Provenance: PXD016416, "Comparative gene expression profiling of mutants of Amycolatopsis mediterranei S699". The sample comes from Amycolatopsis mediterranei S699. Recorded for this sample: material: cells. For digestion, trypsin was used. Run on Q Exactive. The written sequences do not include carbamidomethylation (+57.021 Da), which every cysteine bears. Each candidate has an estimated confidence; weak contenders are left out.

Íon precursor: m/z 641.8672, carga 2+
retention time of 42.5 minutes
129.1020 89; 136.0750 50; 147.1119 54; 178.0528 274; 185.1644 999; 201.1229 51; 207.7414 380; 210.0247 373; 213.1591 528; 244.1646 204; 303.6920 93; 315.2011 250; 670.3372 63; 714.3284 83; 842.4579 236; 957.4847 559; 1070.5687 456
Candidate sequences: {"LVIDGEEVIAPK": "99%"}
Formula: C58H99N13O19 | Error: +1.4 ppm | Matched intensity: 71% | Backbone bonds with an ion: 6 of 11 | Protein match: NADH-quinone oxidoreductase (RAM_02695, A0A9R0NR27)
Labelled peaks: 147.1119 y1, 244.1646 y2, 315.2011 y3, 842.4579 y8, 957.4847 y9, 1070.5687 y10, 213.1591 b2, 129.1020 y1-H2O, 185.1644 a2